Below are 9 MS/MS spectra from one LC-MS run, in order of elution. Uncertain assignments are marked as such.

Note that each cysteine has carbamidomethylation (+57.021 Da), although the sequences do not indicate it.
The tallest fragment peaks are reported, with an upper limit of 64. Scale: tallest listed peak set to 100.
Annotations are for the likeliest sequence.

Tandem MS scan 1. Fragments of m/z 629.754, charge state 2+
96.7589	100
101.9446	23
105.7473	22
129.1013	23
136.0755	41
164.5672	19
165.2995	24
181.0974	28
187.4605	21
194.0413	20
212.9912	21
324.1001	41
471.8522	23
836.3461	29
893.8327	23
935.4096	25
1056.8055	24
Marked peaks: 324.1001: b2; 136.0755: immonium Y; 935.4096: y9; 129.1013: y1-18
Best match: YCSDGDGKDNK
Certainty: toss-up, 60%
Also possible: none found

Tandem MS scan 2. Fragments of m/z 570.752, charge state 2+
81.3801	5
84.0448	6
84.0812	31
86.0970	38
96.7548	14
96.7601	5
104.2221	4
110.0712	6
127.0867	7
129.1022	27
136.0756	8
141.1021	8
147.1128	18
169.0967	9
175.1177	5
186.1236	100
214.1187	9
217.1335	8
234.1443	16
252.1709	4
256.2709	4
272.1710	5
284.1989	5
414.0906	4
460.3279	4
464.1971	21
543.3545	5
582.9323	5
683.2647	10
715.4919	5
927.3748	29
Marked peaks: 186.1236: a2; 84.0812: immonium K-17; 129.1022: y1-18; 464.1971: y8^2; 147.1128: y1; 234.1443: y2; 683.2647: y6; 214.1187: b2
Best match: NVPFCSSDSK
Certainty: very likely, 90%
Also possible: none found
Theoretical neutral mass: 1139.4917 Da

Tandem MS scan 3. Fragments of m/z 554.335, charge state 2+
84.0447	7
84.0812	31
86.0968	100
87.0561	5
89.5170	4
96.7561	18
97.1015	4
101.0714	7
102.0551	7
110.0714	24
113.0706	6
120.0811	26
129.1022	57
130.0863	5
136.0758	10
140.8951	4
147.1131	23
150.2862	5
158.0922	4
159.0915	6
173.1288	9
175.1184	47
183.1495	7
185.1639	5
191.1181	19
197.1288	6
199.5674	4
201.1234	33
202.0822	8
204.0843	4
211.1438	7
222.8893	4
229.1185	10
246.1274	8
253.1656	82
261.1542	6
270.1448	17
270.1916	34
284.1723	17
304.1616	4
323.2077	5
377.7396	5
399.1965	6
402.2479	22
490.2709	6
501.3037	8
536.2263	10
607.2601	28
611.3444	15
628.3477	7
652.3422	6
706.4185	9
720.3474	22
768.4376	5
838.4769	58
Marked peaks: 86.0968: immonium L/I; 253.1656: b2-17; 838.4769: y8; 175.1184: y1; 270.1916: b2; 402.2479: y4; 706.4185: b6; 102.0551: immonium E; 183.1495: internal PL-28; 84.0447: immonium E-18; 211.1438: internal PL; 628.3477: y6; 158.0922: y1-17
Best match: IRPLPEGAVR
Certainty: very likely, 90%
Also possible: none found
Theoretical neutral mass: 1106.6560 Da; Source protein: UTP--glucose-1-phosphate uridylyltransferase (TRIADDRAFT_32175, B3SAK4)

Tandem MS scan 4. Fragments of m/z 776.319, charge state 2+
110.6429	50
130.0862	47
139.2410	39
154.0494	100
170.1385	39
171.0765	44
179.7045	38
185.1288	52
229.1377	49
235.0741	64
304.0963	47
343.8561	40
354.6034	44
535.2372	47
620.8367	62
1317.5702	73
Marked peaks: 1317.5702: y12; 235.0741: b2; 304.0963: b3-18; 535.2372: y5; 130.0862: y1-17; 171.0765: b2-64
Best match: SM[Oxidation]SAYCTSIDGESK
Certainty: toss-up, 60%
Also possible: none found

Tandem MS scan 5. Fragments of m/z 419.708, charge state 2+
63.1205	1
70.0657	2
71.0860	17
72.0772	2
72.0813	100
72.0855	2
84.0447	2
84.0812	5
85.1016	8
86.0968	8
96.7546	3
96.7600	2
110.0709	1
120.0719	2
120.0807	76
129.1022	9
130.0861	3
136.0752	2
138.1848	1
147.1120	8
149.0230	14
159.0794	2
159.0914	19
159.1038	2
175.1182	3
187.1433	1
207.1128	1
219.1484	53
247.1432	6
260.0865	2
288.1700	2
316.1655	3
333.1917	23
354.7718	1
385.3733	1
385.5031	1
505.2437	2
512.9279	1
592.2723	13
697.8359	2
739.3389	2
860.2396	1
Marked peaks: 72.0813: immonium V; 120.0807: immonium F; 219.1484: a2; 333.1917: y2; 159.0914: immonium W; 592.2723: y5; 129.1022: y1-18; 147.1120: y1; 247.1432: b2; 84.0812: immonium K-17; 316.1655: b3-18; 130.0861: y1-17; 260.0865: internal SGD; 505.2437: y4; 739.3389: y6
Best match: VFSGDWK
Certainty: near certain, 98%
Also possible: none found
Theoretical neutral mass: 837.4021 Da; Source protein: Lipoxygenase domain-containing protein (TRIADDRAFT_63720, B3RR87)

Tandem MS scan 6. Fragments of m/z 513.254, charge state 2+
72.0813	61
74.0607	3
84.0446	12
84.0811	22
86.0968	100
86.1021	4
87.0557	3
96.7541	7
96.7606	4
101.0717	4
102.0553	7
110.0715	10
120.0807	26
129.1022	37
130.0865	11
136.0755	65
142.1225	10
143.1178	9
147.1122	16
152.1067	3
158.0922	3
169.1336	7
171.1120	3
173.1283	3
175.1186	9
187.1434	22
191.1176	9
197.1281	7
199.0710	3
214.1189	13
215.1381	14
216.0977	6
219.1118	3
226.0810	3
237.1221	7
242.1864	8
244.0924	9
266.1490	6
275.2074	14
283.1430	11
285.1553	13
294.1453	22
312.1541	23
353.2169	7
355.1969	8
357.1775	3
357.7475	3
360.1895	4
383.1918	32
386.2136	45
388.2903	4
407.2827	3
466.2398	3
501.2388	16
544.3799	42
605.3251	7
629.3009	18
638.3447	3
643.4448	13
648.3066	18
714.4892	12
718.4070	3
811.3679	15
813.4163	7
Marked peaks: 86.0968: immonium L/I; 72.0813: immonium V; 129.1022: y1-18; 383.1918: y6-17^2; 120.0807: immonium F; 294.1453: y2; 84.0811: immonium K-17; 147.1122: y1; 84.0446: immonium E-18; 130.0865: y1-17; 244.0924: b2; 605.3251: y5-64; 102.0553: immonium E; 216.0977: a2; 87.0557: a1; 226.0810: b2-18; 357.1775: b3
Best match: NEIFEVM[Oxidation]K
Certainty: very likely, 85%
Also possible: none found
Theoretical neutral mass: 1024.4899 Da; Source protein: ATP synthase subunit b (TRIADDRAFT_63741, B3RRP7)

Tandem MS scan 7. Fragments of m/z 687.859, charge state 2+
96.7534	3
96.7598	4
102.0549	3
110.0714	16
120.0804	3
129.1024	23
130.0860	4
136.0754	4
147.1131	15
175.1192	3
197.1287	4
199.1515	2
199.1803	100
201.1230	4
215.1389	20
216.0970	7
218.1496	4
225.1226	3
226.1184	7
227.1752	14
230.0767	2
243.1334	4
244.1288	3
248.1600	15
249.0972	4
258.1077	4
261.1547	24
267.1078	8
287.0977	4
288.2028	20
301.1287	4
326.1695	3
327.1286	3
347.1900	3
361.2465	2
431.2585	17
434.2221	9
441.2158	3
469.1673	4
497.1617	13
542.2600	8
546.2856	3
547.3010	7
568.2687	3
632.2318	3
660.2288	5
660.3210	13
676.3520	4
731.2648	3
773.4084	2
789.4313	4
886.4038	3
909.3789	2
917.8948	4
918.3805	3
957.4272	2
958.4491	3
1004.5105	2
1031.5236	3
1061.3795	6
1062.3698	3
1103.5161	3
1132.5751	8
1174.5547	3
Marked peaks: 129.1024: y1-18; 215.1389: a2; 147.1131: y1; 434.2221: y4; 1132.5751: y10; 547.3010: y5; 676.3520: y6; 243.1334: b2; 130.0860: y1-17; 789.4313: y7; 201.1230: y2-17; 218.1496: y2; 326.1695: b3-18; 102.0549: a1; 347.1900: y3; 1031.5236: y9; 568.2687: b5-18; 225.1226: b2-18
Best match: ELTNQLELSEAK
Certainty: near certain, 99%
Also possible: none found
Theoretical neutral mass: 1373.7038 Da; Source protein: Luciferin 4-monooxygenase (TRIADDRAFT_1761, B3RXG5)

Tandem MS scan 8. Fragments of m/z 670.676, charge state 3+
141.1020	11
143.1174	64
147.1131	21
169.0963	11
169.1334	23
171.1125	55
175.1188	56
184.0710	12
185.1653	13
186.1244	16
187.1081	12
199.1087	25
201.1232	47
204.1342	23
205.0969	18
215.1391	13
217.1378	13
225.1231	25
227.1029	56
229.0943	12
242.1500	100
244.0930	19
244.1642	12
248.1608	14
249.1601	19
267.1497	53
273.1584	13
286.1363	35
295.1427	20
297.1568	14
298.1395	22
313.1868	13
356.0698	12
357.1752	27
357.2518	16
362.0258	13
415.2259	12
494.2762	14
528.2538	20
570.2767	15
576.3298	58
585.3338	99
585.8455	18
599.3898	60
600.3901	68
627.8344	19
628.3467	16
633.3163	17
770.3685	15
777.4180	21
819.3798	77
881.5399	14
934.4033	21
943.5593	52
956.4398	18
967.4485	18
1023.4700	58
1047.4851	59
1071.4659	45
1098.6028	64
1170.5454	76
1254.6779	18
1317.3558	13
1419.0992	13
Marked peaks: 242.1500: b2; 1170.5454: y10; 175.1188: y1; 1071.4659: y9; 225.1231: b2-17; 528.2538: y4; 956.4398: y8; 633.3163: y11-18^2; 770.3685: y6; 313.1868: b3
Best match: LQAVDVTIVDADELSHER
Certainty: very likely, 90%
Also possible: none found
Theoretical neutral mass: 2009.0065 Da; Source protein: CSD domain-containing protein (TRIADDRAFT_20474, B3RN06)

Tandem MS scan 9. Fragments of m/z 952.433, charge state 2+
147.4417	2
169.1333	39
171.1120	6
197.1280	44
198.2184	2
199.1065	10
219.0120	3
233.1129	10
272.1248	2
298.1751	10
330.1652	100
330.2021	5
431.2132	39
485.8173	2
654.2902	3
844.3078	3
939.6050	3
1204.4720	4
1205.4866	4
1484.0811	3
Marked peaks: 330.1652: y3; 197.1280: internal PV; 431.2132: y4; 169.1333: internal PV-28; 298.1751: internal VTP; 233.1129: y2; 199.1065: internal TP; 171.1120: internal AV; 1204.4720: b11; 272.1248: b3
Best match: GVDECSIENEAVAVTPVD
Certainty: very likely, 90%
Also possible: none found
Theoretical neutral mass: 1902.8517 Da; Source protein: Dipeptidyl peptidase 1 (TRIADDRAFT_28083, B3S1V6)

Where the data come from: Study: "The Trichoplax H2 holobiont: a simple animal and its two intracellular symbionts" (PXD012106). The biological source of the sample is Trichoplax sp. H2. Sample details: material: whole animals. Enzyme: trypsin. Data were collected with HCD fragmentation on Q Exactive.